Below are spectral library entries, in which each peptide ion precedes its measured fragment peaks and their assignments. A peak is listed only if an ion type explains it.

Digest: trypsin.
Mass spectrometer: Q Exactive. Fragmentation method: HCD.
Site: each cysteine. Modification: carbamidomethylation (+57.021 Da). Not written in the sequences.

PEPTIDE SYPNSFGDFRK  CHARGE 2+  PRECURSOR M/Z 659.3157
120.081	13	F immonium
129.102	27	y1-H2O
130.086	12	y1-NH3
136.075	49	Y immonium
147.112	20	y1
184.108	14	int(PN-CO)
212.102	47	int(PN)
223.107	100	a2
251.102	12	b2
281.124	5	int(PNS-H2O)
299.134	17	int(PNS)
450.281	38	y3
485.740	5	y8++
525.260	7	y9-H2O++
525.756	14	y9-NH3++
534.266	45	y9++
622.330	19	y5
769.397	13	y6
856.428	24	y7
953.446	5	y8-NH3
970.471	21	y8
1067.525	27	y9
P(correct): 0.99

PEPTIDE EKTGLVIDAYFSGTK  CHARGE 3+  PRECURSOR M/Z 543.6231
120.081	38	F immonium
129.102	36	y1-H2O
136.075	82	Y immonium
147.113	19	y1
159.076	21	int(TG)
207.113	17	int(AY-CO)
229.118	35	int(ID)
235.107	15	int(AY)
240.134	31	b2-H2O
248.160	14	y2
258.144	27	b2
272.160	36	int(TGL)
305.181	37	y3
350.134	18	int(DAY)
371.228	36	b7++
392.213	70	y4
511.286	36	b5-H2O
529.297	16	b5
539.281	87	y5
610.355	58	b6-H2O
628.365	33	b6
702.344	66	y6
773.381	50	y7
870.399	12	y8-H2O
888.408	100	y8
1001.491	17	y9
P(correct): 0.99